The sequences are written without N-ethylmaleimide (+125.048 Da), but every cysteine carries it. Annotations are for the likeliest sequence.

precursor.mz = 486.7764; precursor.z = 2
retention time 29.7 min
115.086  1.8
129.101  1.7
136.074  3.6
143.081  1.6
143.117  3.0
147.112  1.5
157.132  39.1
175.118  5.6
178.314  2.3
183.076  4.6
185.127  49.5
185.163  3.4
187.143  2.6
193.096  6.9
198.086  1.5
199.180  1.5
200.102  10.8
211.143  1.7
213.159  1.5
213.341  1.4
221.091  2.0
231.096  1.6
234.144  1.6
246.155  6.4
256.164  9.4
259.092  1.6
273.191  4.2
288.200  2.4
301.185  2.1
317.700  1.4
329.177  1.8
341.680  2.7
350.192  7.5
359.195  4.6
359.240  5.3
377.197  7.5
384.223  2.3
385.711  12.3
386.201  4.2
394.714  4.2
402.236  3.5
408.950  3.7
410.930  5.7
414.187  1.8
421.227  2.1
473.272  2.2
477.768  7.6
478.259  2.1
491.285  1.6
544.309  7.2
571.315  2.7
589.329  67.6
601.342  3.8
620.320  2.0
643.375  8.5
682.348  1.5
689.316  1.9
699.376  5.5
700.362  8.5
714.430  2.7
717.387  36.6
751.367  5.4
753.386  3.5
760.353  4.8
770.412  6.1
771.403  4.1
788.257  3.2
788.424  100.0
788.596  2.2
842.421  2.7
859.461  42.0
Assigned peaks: 175.118: y1+, 246.155: y2+, 359.240: y3+, 589.329: y5+, 717.387: y6+, 359.195: y6++, 788.424: y7+, 394.714: y7++, 859.461: y8+, 185.127: b2+, 256.164: b3+, 384.223: b4+, 571.315: y5-H2O+, 699.376: y6-H2O+, 700.362: y6-NH3+, 350.192: y6-H2O++, 770.412: y7-H2O+, 771.403: y7-NH3+, 385.711: y7-H2O++, 386.201: y7-NH3++, 421.227: y8-H2O++, 157.132: a2+, 477.768: precursor-H2O++, 478.259: precursor-NH3++, 115.086: int(AA-CO), 143.081: int(AA), 200.102: int(AQ), 231.096: int(TE)
Shortlist:
1) LAAQTELAR - 0.99
PTMs: none | Mass error: -1.8 ppm | Intensity explained: 77% | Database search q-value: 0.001

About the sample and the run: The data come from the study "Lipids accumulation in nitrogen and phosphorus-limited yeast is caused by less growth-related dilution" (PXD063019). Species in the dataset: Yarrowia lipolytica and Rhodotorula toruloides. The enzyme used for digestion was trypsin. Fragmentation was carried out by HCD.